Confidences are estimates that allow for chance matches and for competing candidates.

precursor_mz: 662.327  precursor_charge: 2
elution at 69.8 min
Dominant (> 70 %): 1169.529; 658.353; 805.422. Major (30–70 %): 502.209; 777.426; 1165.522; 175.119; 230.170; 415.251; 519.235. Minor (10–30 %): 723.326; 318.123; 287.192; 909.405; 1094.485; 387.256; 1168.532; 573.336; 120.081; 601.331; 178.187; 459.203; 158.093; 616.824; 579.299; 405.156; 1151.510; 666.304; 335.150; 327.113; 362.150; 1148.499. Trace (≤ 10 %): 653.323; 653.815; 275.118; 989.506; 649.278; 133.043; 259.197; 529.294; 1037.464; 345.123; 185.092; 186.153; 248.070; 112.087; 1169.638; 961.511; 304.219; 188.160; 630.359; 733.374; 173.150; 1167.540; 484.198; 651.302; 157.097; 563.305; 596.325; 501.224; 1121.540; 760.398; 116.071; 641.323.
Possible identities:
- (+229.16)-GQWGFPSC(+57.02)R	secure, 99%
Modified residues: a TMT 6/10/11-plex tag on the N-terminus and carbamidomethylation on C8 | Molecular formula: C56[13C]4H87N16[15N]O15S | Source protein: Laminin subunit beta-2 (LAMB2, P55268) | Taxon: Homo sapiens
Annotation: 112.087 [Imm-R-NH3], 120.081 [Imm-F], 133.043 [Imm-C(cam)], 157.097 [PS-CO internal], 158.093 [y1-NH3], 175.119 [y1], 185.092 [PS internal], 230.170 [intact tag], 248.070 [SC(+57.02) internal], 259.197 [a1], 287.192 [b1], 318.123 [y2-NH3], 327.113 [PSC(+57.02)-H2O internal], 335.150 [y2], 345.123 [PSC(+57.02) internal], 387.256 [a2], 405.156 [y3-NH3], 415.251 [b2], 501.224 [y4-H2O], 502.209 [y4-NH3], 519.235 [y4], 573.336 [a3], 601.331 [b3], 630.359 [a4], 641.323 [b4-NH3], 649.278 [y5-NH3], 653.323 [precursor-H2O 2+], 653.815 [precursor-NH3 2+], 658.353 [b4], 666.304 [y5], 723.326 [y6], 777.426 [a5], 805.422 [b5], 909.405 [y7], 961.511 [a7], 989.506 [b7], 1037.464 [y8]

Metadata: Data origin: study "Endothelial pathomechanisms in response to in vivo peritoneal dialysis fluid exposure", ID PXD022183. The sample under study is from Homo sapiens. The study examines how exposure to conventional glucose-based peritoneal dialysis fluid changes the proteome of peritoneal vascular endothelium. Omental arterioles were micro-dissected from biopsies of children on peritoneal dialysis and of age-matched controls with normal renal function, then compared by TMT multiplexed proteomics; a parallel in vitro endothelial cell model tested dialysis fluid with and without alanyl-glutamine. The peptides result from digestion with trypsin. Fragment spectra were generated by HCD and measured on Q Exactive.